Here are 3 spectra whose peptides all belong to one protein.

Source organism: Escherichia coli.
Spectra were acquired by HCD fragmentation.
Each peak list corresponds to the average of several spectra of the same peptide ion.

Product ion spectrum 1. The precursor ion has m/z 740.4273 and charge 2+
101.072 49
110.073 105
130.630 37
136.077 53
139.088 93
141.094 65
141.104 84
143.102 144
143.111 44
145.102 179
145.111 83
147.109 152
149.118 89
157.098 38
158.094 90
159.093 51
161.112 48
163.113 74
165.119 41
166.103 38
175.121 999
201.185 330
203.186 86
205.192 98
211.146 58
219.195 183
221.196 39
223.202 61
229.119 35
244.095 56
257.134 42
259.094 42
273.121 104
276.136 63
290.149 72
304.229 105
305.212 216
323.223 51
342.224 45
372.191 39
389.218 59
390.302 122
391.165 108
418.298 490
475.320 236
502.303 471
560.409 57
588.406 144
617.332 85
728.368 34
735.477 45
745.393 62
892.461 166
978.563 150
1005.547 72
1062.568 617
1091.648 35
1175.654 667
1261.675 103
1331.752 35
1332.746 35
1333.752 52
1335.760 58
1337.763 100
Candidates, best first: {"[iTRAQ8plex]-IGIFQDLVDR": "99%"}
Fragment ions: [(101.072, "Q immonium"), (158.094, "y1-NH3"), (175.121, "y1"), (229.119, "DL internal"), (244.095, "QD internal"), (273.121, "y2-NH3"), (276.136, "FQ internal"), (290.149, "y2"), (305.212, "intact tag"), (372.191, "y3-NH3"), (389.218, "y3"), (390.302, "a1"), (391.165, "FQD internal"), (418.298, "b1"), (475.320, "b2"), (502.303, "y4"), (560.409, "a3"), (588.406, "b3"), (617.332, "y5"), (728.368, "y6-NH3"), (735.477, "b4"), (745.393, "y6"), (892.461, "y7"), (978.563, "b6"), (1005.547, "y8"), (1062.568, "y9"), (1091.648, "b7")]

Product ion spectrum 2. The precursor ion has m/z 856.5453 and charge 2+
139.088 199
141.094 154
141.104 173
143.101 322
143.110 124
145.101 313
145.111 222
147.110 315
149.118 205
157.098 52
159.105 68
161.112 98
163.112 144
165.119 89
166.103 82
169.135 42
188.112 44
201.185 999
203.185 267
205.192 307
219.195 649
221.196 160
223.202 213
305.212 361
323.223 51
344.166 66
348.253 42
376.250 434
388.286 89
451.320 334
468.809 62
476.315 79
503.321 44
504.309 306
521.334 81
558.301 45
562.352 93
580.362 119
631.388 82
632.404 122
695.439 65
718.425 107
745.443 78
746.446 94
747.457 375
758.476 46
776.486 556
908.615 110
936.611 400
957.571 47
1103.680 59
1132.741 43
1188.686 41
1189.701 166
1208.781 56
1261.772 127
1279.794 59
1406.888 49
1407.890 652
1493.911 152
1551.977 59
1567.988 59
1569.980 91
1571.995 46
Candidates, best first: {"[iTRAQ8plex]-AQK[iTRAQ8plex]PVEK[iTRAQ8plex]": "99%"}
Fragment ions: [(305.212, "intact tag"), (348.253, "a1"), (376.250, "b1"), (451.320, "y1"), (476.315, "a2"), (504.309, "b2"), (562.352, "y2-H2O"), (580.362, "y2"), (631.388, "b6^2+"), (758.476, "y4-H2O"), (776.486, "y4"), (908.615, "a3"), (936.611, "b3"), (1132.741, "b5"), (1208.781, "y5"), (1261.772, "b6")]

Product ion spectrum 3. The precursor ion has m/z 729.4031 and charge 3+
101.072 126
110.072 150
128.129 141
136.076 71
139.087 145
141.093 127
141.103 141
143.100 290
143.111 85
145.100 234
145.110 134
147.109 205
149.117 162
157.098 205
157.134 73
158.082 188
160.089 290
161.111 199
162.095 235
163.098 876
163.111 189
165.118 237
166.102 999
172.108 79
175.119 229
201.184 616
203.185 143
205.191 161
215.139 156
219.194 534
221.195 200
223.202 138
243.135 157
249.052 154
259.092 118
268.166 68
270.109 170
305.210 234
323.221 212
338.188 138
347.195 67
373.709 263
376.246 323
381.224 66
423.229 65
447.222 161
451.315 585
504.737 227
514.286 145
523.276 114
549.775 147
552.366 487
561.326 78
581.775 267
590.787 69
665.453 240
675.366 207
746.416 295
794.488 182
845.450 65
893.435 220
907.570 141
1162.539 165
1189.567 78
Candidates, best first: {"[iTRAQ8plex]-AGQNAM[Oxidation]DATVLEITK[iTRAQ8plex]": "99%"}
Fragment ions: [(101.072, "Q immonium"), (268.166, "y2-NH3^2+"), (305.210, "intact tag"), (376.246, "b1"), (451.315, "y1"), (552.366, "y2"), (561.326, "b3"), (665.453, "y3"), (675.366, "b4"), (746.416, "b5"), (794.488, "y4"), (893.435, "b6"), (907.570, "y5"), (1162.539, "b9-H2O")]

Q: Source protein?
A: RNA chaperone ProQ (proQ, P45577).

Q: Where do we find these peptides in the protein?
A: IGIFQDLVDR (36-45), AQKPVEK (158-164), AGQNAMDATVLEITK (196-210).

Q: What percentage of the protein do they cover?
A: Of the 232 residues in the protein, the peptides cover 32, or 14%.